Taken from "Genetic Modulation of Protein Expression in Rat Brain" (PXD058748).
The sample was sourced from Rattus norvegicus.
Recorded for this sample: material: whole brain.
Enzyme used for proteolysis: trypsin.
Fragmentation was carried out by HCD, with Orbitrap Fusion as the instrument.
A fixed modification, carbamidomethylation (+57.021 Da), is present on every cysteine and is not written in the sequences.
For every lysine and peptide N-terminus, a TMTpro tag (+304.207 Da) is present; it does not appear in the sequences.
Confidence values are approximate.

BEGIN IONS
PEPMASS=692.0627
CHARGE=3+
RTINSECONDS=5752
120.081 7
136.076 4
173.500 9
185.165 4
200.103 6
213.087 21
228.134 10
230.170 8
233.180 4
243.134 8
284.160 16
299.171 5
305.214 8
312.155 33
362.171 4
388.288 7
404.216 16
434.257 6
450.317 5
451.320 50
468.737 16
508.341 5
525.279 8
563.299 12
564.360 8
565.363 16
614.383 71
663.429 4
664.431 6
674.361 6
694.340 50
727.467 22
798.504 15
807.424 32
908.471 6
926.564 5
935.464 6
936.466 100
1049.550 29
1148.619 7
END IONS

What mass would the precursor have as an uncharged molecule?
2073.166 Da, obtained as 3 × (m/z − 1.00728).

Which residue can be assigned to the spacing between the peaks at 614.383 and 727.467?
Difference 113.084, in line with leucine or isoleucine (L/I) (residue mass 113.084).

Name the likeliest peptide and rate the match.
EEMLEIVQAIYK 0.99

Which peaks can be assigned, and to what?
451.320  y1
614.383  y2
727.467  y3
798.504  y4
926.564  y5
434.257  b1
563.299  b2
694.340  b3
807.424  b4
936.466  b5
1049.550  b6
1148.619  b7
908.471  a5
200.103  int. QA
228.134  int. VQ
243.134  int. LE
299.171  int. VQA
136.076  imm. Y
305.214  cleaved tag

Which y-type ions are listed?
y1, y2, y3, y4 and y5.

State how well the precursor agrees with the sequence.
From the calculated m/z, 692.0632, an error of -0.7 ppm follows.

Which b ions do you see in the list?
b1, b2, b3, b4, b5, b6 and b7.

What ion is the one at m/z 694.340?
m/z 694.340 is b3: the first 3 residues (EEM), charge 1+.